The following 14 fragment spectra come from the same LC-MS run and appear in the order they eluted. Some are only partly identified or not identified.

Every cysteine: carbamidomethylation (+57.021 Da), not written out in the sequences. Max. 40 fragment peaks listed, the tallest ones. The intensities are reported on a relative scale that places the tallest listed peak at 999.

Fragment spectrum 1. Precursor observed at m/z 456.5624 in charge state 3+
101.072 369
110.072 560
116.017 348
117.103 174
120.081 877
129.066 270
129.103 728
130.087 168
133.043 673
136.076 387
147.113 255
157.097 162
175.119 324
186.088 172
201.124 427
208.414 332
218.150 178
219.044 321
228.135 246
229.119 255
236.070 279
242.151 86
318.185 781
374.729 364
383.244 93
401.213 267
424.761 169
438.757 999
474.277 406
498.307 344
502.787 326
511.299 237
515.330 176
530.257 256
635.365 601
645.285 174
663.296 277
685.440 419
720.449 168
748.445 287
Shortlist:
#1 REIVHLQAGQCG (prob. 50%)
#2 REIVHIQAGQCG (prob. 50%)
The I/L forms fit the peaks equally well.
Fragment matches for the leading candidate:
y2	236.070
b4	498.307
b5	635.365
b5++	318.185
b6	748.445
b6++	374.729
b7++	438.757
b8++	474.277
b9++	502.787
a6	720.449
Imm-Q	101.072
Imm-H	110.072
Imm-C(cam)	133.043

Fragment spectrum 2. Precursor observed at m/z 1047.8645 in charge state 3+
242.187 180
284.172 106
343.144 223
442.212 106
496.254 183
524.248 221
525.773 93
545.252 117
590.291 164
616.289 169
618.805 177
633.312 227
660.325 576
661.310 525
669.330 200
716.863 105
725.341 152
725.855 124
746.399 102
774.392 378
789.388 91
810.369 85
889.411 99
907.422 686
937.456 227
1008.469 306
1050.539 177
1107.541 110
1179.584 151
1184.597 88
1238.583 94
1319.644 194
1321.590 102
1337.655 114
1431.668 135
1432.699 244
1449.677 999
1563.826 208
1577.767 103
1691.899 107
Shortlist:
#1 ALSDHHIYLEGTLLKPNMVTPGHACTHK isolated at M+1 (prob. 99%)
Intensity explained: 93%
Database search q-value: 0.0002
Order taken from the database: A1-H5, P16-N17, G22-H23, C25-T26, H27-K28
Fragment matches:
y2	284.172
y4	545.252
y5	616.289
y7	810.369
y8	907.422
y9	1008.469
y10	1107.541
y11	1238.583
y13	1449.677
y13++	725.341
y14	1577.767
y14++	789.388
b5	524.248
b6	661.310
b7	774.392
b8	937.456
b9	1050.539
b9++	525.773
b10	1179.584
b10++	590.291
b11++	618.805
b12	1337.655
b12++	669.330
b14	1563.826
b15	1691.899
y8-H2O	889.411
y13-H2O	1431.668
b12-H2O	1319.644
b12-H2O++	660.325
b13-H2O++	716.863
a5	496.254
a6	633.312
a7	746.399
internal LK	242.187
internal PNM	343.144
internal PNMV	442.212

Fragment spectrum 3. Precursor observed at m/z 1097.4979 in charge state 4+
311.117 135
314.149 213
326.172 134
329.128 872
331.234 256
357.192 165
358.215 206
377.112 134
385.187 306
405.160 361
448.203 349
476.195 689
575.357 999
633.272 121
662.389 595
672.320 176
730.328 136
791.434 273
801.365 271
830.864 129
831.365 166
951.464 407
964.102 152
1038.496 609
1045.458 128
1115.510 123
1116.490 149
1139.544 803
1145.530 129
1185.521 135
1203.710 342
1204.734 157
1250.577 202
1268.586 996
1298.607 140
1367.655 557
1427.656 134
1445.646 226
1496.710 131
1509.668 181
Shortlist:
#1 APCFPVESKEEEEQIEGEKATGEEN(+0.98)AQVETSCESPFLAK isolated at M+2 (prob. 60%)
#2 APCFPVESKEEEEQIEGEKATGEENAQ(+0.98)VETSCESPFLAK isolated at M+2 (prob. 10%)
#3 APCFPVESKEEEEQ(+0.98)IEGEKATGEENAQVETSCESPFLAK isolated at M+2 (prob. 10%)
#4 APCFPVESKEEEEQIEGEKATGEENAQVETSCESPFLAK isolated at M+3 (prob. 10%)
Either deamidation, or the instrument picked a heavier isotope.
Fragment matches for the leading candidate:
y3	331.234
y5	575.357
y6	662.389
y7	791.434
y8	951.464
y9	1038.496
y10	1139.544
y11	1268.586
y12	1367.655
b3	329.128
b4	476.195
b6	672.320
b7	801.365
b10	1145.530
b14++	830.864
b26++	1445.646
b26+++	964.102
b27++	1509.668
b30+++	1116.490
y11-H2O	1250.577
b3-H2O	311.117
a4	448.203
internal PVE	326.172
internal PFL	358.215
internal SCE	377.112
internal PCF	405.160
internal PCFPVE	730.328
b14++ iso1	831.365

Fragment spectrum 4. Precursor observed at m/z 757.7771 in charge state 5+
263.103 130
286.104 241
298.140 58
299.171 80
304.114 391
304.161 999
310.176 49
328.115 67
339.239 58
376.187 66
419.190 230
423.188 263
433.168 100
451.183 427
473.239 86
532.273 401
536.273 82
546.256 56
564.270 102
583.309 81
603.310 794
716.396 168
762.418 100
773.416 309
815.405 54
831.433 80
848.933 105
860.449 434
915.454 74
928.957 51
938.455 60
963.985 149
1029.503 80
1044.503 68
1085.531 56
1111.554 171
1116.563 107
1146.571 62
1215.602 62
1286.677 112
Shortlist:
#1 STDFIPIKEDFGQEKKPDDVEAMSSQSGLALDER isolated at M+2 (prob. 85%)
Intensity explained: 81%
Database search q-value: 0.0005
Order taken from the database: S1-D3, P6-D10, F11-Q26, E33-R34
Fragment matches:
y2	304.161
y3	419.190
y4	532.273
y5	603.310
y6	716.396
y7	773.416
y8	860.449
y30+++	1111.554
b3	304.114
b4	451.183
b5	564.270
b10	1146.571
b3-H2O	286.104
b4-H2O	433.168
b5-H2O	546.256
a4	423.188
a5	536.273
internal DF	263.103
internal PDD	328.115
internal PIK	339.239
internal DFI	376.187
internal DFIP	473.239
internal PIKED	583.309

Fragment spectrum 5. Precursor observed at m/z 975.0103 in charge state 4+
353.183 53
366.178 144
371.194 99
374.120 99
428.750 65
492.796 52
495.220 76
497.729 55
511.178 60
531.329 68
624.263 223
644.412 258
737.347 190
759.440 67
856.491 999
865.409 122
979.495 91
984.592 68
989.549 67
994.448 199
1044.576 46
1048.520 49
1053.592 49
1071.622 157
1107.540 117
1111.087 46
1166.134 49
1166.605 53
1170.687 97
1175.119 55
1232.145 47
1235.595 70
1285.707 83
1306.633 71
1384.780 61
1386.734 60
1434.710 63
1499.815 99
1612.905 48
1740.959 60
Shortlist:
#1 LHDEEIQELQAQIQDQHVQIDVDVSKPDLTAALR isolated at M+2 (prob. 50%)
#2 LHDEEIQELQAQIQDQ(+0.98)HVQIDVDVSKPDLTAALR isolated at M+1 (prob. 30%)
#3 LHDEEIQELQAQIQDQHVQ(+0.98)IDVDVSKPDLTAALR isolated at M+1 (prob. 15%)
#4 LHDEEIQELQAQIQ(+0.98)DQHVQIDVDVSKPDLTAALR isolated at M+1 (prob. 5%)
Either deamidation, or the instrument picked a heavier isotope.
Fragment matches for the leading candidate:
y5	531.329
y6	644.412
y7	759.440
y8	856.491
y8++	428.750
y9	984.592
y9++	492.796
y10	1071.622
y11	1170.687
y12	1285.707
y13	1384.780
y14	1499.815
y15	1612.905
y16	1740.959
b3	366.178
b4	495.220
b5	624.263
b6	737.347
b7	865.409
b8	994.448
b8++	497.729
b9	1107.540
b10	1235.595
b11	1306.633
b12	1434.710
y19-NH3++	1044.576
internal EIQ-H2O	353.183
internal EIQ	371.194
internal DEE	374.120
internal HDEE	511.178

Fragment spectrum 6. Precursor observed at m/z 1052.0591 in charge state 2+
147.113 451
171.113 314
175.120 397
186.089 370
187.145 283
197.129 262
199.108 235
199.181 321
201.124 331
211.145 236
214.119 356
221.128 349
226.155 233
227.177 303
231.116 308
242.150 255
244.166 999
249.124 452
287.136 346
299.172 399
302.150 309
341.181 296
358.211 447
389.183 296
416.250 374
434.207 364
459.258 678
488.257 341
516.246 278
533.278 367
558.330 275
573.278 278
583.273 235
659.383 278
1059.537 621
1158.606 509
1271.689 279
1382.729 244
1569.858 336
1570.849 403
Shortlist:
#1 FTANVGIQIVGDDLTVTNPK isolated at M+1 (prob. 80%)
#2 FTANVGIQ(+0.98)IVGDDLTVTNPK (prob. 10%)
Either deamidation, or the instrument picked a heavier isotope.
Fragment matches for the leading candidate:
y1	147.113
y2	244.166
y3	358.211
y4	459.258
y5	558.330
y6	659.383
y10	1059.537
y11	1158.606
y12	1271.689
y15	1569.858
b2	249.124
b4	434.207
b5	533.278
y2-H2O	226.155
y3-NH3	341.181
y13-NH3	1382.729
b2-H2O	231.116
b3-H2O	302.150
b5-NH3	516.246
b6-NH3	573.278
a2	221.128
internal GI	171.113
internal AN	186.089
internal TV	201.124
internal NV	214.119
internal IQ	242.150
internal TAN	287.136
internal GIQ	299.172
y15 iso1	1570.849

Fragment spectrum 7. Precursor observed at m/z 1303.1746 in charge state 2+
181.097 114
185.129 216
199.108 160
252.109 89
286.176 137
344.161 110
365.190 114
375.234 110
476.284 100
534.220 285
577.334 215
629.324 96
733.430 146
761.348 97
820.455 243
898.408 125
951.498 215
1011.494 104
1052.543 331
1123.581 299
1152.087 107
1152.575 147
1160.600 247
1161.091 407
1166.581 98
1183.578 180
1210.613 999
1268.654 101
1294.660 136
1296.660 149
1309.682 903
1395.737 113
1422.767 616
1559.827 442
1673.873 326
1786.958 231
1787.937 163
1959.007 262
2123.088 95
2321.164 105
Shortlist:
#1 LAAPSYGDLN(+0.98)HLVSLTMSGVTTSLR isolated at M+1 (prob. 85%)
Intensity explained: 29%
Order taken from the database: L1-A2, A3-L15, G19-V20, S23-R25
Fragment matches:
y3	375.234
y4	476.284
y5	577.334
y7	733.430
y8	820.455
y9	951.498
y10	1052.543
y23++	1210.613
b2	185.129
y22-NH3++	1166.581

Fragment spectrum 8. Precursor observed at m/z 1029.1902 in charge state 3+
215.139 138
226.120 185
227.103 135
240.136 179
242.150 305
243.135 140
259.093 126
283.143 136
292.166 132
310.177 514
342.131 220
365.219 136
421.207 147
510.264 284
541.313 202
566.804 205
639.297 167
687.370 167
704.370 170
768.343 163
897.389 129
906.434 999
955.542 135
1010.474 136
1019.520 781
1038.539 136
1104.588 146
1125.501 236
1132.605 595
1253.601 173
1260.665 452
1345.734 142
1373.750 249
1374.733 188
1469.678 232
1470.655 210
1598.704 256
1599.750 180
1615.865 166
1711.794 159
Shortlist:
#1 RLEAAYSDLLQLLESEKDLEEAEEYK isolated at M+1 (prob. 99%)
Intensity explained: 78%
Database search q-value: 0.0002
Order taken from the database: R1-A5, S7-D8, S15-E16, A22-E24, Y25-K26
Fragment matches:
y2	310.177
y5	639.297
y6	768.343
y7	897.389
y8	1010.474
y9	1125.501
y10	1253.601
y12	1469.678
y13	1598.704
y14	1711.794
b5	541.313
b6	704.370
b8	906.434
b9	1019.520
b9++	510.264
b10	1132.605
b10++	566.804
b11	1260.665
b12	1373.750
b12++	687.370
b14	1615.865
y2-H2O	292.166
y3-H2O	421.207
internal LE-CO	215.139
internal LQ	242.150
internal LE	243.135
internal EE	259.093

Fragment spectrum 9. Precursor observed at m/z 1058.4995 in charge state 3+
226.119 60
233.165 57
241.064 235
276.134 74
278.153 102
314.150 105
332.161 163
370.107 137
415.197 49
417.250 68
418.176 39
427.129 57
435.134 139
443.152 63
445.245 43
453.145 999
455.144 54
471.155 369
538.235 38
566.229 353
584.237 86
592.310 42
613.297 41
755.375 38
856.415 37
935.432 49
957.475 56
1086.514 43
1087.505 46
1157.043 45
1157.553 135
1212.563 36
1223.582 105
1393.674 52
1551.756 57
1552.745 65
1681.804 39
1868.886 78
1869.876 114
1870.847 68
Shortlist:
#1 CPESIFQPSFLGIESSGIHETTFNSIM(+15.99)K isolated at M+1 (prob. 45%)
#2 CPESIFQ(+0.98)PSFLGIESSGIHETTFNSIM(+15.99)K (prob. 15%)
Either deamidation, or the instrument picked a heavier isotope.
Fragment matches for the leading candidate:
y6	755.375
y7	856.415
y8	957.475
y9	1086.514
y10	1223.582
y12	1393.674

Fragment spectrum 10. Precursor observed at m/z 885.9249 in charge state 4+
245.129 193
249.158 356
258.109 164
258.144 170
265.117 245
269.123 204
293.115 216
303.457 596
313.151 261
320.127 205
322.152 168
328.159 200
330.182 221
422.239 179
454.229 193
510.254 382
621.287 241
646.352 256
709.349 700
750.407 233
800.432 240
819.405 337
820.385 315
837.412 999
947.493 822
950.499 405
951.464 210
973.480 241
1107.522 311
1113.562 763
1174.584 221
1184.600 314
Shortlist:
#1 KSPLTICFPEYTGPNTYEDAAAYIQAQFESK isolated at M+1 (prob. 75%)
#2 KSPLTICFPEYTGPN(+0.98)TYEDAAAYIQAQFESK (prob. 10%)
Either deamidation, or the instrument picked a heavier isotope.
Fragment matches for the leading candidate:
y4	510.254
y6	709.349
y7	837.412
y8	950.499
y9	1113.562
y10	1184.600
b7	800.432
b8	947.493
b19++	1107.522
y5-NH3	621.287
y7-H2O	819.405
y7-NH3	820.385
internal FP	245.129
internal DAA	258.109
internal YT	265.117
internal GPN	269.123
internal EY	293.115
internal PNT	313.151

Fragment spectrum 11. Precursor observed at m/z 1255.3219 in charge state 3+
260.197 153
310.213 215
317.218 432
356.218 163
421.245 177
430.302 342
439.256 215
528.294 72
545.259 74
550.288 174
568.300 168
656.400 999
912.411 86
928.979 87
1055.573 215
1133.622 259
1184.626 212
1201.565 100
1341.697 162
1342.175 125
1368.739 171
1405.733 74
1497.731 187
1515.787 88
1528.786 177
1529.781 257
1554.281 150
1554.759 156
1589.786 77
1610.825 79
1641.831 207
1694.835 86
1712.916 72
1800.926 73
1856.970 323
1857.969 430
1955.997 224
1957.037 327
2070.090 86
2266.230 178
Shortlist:
#1 ELLTEFGYKGEETPVIVGSALCALEQRDPELGLK isolated at M+2 (prob. 90%)
Intensity explained: 69%
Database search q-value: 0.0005
Order taken from the database: E1-L3, T4-T13, P14-I16, G18-S19, A23-L24, Q26-D28, P29-E30, L33-K34
Fragment matches:
y2	260.197
y3	317.218
y4	430.302
y6	656.400
y9	1055.573
y9++	528.294
y10	1184.626
y12	1368.739
y13	1528.786
y14	1641.831
y15	1712.916
y17	1856.970
y17++	928.979
y18	1955.997
b3	356.218
b13	1497.731
y31-H2O++	1694.835
b4-H2O	439.256
b5-H2O	568.300
internal PVI	310.213
y13 iso1	1529.781
y17 iso1	1857.969

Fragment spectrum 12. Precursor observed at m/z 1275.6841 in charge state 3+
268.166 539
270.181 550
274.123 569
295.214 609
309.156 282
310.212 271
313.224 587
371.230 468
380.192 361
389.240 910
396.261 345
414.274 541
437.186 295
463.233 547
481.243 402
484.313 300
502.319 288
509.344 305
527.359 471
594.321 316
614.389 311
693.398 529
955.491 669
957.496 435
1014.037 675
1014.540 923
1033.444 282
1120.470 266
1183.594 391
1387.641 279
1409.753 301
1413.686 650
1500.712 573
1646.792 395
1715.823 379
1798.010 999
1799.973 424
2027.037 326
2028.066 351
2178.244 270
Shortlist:
#1 AKLTISPDYAYGATGHPGIIPPNATLVFDVELLKLE isolated at M+1 (prob. 90%)
Intensity explained: 58%
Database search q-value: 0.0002
Order taken from the database: A1-L3, P7-H16, P17-I19, P21-L32, K34-E36
Fragment matches:
y3	389.240
y4	502.319
y16	1798.010
y20	2178.244
b3	313.224
b4	414.274
b5	527.359
b6	614.389
b19++	957.496
b20	2027.037
b20++	1014.037
y3-H2O	371.230
y4-H2O	484.313
y27-NH3++	1409.753
b3-H2O	295.214
b4-H2O	396.261
b5-H2O	509.344
internal PGI	268.166
internal PPN	309.156
internal PPNA	380.192
internal PPNAT	481.243
b20++ iso1	1014.540

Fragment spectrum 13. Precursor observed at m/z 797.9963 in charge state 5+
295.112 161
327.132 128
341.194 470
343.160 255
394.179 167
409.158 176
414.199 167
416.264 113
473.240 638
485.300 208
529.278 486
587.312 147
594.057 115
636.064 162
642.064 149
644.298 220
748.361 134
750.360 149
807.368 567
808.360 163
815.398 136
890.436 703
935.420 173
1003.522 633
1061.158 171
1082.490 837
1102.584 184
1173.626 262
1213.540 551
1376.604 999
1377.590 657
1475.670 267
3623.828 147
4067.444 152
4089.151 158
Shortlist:
#1 AAFNSGKVDIVAINDPFIDLNYMVYMFQYDSTHGK isolated at M+2 (prob. 70%)
#2 AAFNSGKVDIVAIN(+0.98)DPFIDLNYMVYMFQYDSTHGK isolated at M+1 (prob. 10%)
#3 AAFNSGKVDIVAINDPFIDLN(+0.98)YMVYMFQYDSTHGK isolated at M+1 (prob. 10%)
Either deamidation, or the instrument picked a heavier isotope.
Fragment matches for the leading candidate:
y3	341.194
y5	529.278
y6	644.298
y7	807.368
y8	935.420
y9	1082.490
y10	1213.540
y11	1376.604
y12	1475.670
b9	890.436
b10	1003.522
b11	1102.584
b12	1173.626
b12++	587.312
internal YM	295.112
internal NDP	327.132
internal IND	343.160
internal YMV	394.179
internal NYM	409.158
internal AIND	414.199
internal DPFI	473.240

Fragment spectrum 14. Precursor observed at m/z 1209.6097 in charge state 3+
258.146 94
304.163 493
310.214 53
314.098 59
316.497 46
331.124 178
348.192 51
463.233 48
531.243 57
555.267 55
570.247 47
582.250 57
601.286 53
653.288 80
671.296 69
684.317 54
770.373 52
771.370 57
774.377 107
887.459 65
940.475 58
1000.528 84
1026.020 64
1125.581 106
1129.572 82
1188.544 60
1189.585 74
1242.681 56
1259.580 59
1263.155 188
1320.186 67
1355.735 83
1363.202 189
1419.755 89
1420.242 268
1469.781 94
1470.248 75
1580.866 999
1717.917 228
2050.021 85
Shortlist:
#1 SITNDSAVLSLFQSINSMHPQLLELLNQLDER isolated at M+1 (prob. 70%)
Fragment matches:
y2	304.163
y6	774.377
y7	887.459
y8	1000.528
y9	1129.572
y10	1242.681
y11	1355.735
y13	1580.866
y14	1717.917
y17	2050.021
y19++	1125.581
y21++	1263.155
y23++	1363.202
y24++	1419.755
b5	531.243
b7-H2O	671.296
b8-H2O	770.373
internal SAV	258.146
internal TND	331.124
internal SLF	348.192
b8-H2O iso1	771.370

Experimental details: Sample origin: Felis catus. The sample: material: brain tissue; health: healthy. The peptides result from digestion with trypsin. MS instrument: Q Exactive HF | fragmentation: HCD.